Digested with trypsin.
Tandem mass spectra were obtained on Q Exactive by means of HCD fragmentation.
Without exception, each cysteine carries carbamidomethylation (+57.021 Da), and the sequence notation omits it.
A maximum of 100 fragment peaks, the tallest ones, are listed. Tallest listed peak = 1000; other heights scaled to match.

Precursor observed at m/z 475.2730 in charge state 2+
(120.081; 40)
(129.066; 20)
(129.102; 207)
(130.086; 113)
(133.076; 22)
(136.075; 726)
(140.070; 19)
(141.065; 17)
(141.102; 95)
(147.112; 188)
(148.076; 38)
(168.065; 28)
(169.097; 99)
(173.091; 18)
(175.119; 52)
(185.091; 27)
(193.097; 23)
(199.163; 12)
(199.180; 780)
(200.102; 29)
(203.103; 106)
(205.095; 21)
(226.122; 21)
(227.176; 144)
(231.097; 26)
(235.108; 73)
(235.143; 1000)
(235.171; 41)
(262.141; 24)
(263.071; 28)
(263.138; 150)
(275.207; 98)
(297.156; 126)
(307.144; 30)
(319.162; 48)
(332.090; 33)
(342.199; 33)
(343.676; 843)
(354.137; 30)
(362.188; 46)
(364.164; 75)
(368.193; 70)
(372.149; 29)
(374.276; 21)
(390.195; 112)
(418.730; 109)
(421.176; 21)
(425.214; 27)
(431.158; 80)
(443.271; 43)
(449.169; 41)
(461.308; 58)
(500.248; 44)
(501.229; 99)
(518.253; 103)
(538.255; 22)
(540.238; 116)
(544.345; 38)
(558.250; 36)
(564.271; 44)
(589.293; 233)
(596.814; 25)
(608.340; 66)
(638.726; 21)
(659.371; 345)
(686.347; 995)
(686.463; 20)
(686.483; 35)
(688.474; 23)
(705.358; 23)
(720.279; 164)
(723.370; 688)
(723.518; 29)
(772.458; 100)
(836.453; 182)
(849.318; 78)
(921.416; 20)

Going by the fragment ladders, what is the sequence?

The precursor appears at m/z 475.2730 with charge 2+; its neutral mass is 948.531 Da.

y series from the C-terminal end, starting value H2O + H+ (19.018):
y1 147.112: +128.094 = K
y2 275.207: +128.095 = K
y3 374.276: +99.069 = V
y4 461.308: +87.032 = S
y5 608.340: +147.032 = M(+15.99)
y6 723.370: +115.030 = D
y7 836.453: +113.083 = L/I
Mass difference, last y ion to MH+: 113.09 = L/I

b ions in order from the N-terminus, measured from a proton (1.007):
b2 227.176: +226.169 = possibly L/I + L/I
b3 342.199: +115.023 = D

Record: peptide LIDM(+15.99)SVKK, matched; mass 948.531 Da, calculated. These steps cannot tell L from I.

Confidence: very strong
Explained peaks:
- 129.102: y1-H2O
- 130.086: y1-NH3
- 147.112: y1
- 199.180: a2
- 227.176: b2
- 275.207: y2
- 342.199: b3
- 362.188: y6(2+)
- 374.276: y3
- 418.730: y7(2+)
- 443.271: parent-CH4SO(2+)
- 449.169: int(DM(+15.99)SV)
- 461.308: y4
- 544.345: y5-CH4SO
- 608.340: y5
- 659.371: y6-CH4SO
- 705.358: y6-H2O
- 723.370: y6
- 772.458: y7-CH4SO
- 836.453: y7